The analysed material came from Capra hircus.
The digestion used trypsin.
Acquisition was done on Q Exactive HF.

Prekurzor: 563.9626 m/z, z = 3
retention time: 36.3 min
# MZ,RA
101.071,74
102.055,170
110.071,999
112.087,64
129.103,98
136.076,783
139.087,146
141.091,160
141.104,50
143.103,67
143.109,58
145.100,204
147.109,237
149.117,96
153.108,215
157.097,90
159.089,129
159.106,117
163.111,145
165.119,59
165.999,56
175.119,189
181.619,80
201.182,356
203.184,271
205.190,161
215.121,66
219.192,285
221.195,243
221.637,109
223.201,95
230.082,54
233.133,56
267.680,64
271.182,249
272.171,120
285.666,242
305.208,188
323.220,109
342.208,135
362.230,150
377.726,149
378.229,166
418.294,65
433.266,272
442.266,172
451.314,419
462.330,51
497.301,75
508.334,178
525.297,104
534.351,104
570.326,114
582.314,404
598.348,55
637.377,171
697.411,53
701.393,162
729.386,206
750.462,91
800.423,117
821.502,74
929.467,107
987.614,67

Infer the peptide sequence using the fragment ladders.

Precursor: m/z 563.9626; charge: 3+; neutral mass: 1688.866 Da.

b ladder from the N-terminus, baseline proton = 1.007:
b1 362.230: +361.223 = G with the terminal +304.21
b2 525.297: +163.067 = Y
b3 582.314: +57.017 = G
b4 729.386: +147.072 = F
b5 800.423: +71.037 = A
b6 929.467: +129.044 = E
Step from the last b ion to MH+ less water: 742.40 = a gap of unknown composition

The steps fix (itraq8)-GYGFAE<gap 742.40>, where a mass stands for residues that they leave open.

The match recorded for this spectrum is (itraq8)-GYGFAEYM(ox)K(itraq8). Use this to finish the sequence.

742.40 Da is YM(ox)K(itraq8), whose residues add up to 742.399.
Whole peptide: calculated 1688.869 Da, measured 1688.866.

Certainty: very strong, 99%
Fragment assignments:
m/z 136.076: immonium Y
m/z 451.314: y1
m/z 582.314: b3
m/z 729.386: b4
m/z 102.055: immonium E
m/z 701.393: a4
m/z 362.230: b1
m/z 800.423: b5
m/z 929.467: b6
m/z 534.351: y2-CH4SO
m/z 525.297: b2
m/z 497.301: a2
m/z 598.348: y2
m/z 697.411: y3-CH4SO